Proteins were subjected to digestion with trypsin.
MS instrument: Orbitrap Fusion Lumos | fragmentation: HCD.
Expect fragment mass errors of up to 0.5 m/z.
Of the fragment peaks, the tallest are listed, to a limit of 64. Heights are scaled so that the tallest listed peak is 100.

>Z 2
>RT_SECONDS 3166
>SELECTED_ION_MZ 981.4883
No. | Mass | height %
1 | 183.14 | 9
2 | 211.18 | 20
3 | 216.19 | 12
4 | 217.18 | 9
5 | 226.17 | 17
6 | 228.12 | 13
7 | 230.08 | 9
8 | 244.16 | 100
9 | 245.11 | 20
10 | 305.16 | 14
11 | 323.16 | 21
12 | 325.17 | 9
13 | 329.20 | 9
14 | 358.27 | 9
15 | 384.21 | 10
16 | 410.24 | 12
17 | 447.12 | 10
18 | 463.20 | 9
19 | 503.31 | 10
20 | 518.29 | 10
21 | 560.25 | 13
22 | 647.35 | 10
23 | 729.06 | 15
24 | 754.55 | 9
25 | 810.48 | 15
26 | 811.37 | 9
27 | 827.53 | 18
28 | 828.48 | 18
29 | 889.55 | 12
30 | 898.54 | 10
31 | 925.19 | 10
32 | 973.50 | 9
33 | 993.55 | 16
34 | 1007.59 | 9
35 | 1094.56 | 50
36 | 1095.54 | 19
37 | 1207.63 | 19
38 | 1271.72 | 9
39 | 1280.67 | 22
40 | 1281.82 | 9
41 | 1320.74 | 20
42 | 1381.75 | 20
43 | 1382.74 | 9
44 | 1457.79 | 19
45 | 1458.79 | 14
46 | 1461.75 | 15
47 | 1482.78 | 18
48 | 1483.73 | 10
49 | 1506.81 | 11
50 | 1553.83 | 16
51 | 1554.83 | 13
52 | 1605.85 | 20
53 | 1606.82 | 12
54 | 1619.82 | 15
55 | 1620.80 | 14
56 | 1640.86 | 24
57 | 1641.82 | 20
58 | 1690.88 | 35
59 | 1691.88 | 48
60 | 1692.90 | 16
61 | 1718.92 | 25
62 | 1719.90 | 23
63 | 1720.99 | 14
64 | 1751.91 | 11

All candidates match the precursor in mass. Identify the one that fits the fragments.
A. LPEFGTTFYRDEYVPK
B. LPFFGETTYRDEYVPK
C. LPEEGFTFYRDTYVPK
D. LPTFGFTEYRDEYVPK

Chosen: B (LPFFGETTYRDEYVPK).

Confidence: very high, 99%
Marked peaks:
183.14,a2
211.18,b2
226.17,y2-H2O
244.16,y2
325.17,y3-H2O
358.27,b3
810.48,b13 2+
889.55,y7-NH3
925.19,y15 2+
1271.72,y10
1457.79,y12
1458.79,y12 isotope
1619.82,b13
1620.80,b13 isotope
1690.88,a14
1718.92,b14
1719.90,b14 isotope
1751.91,y14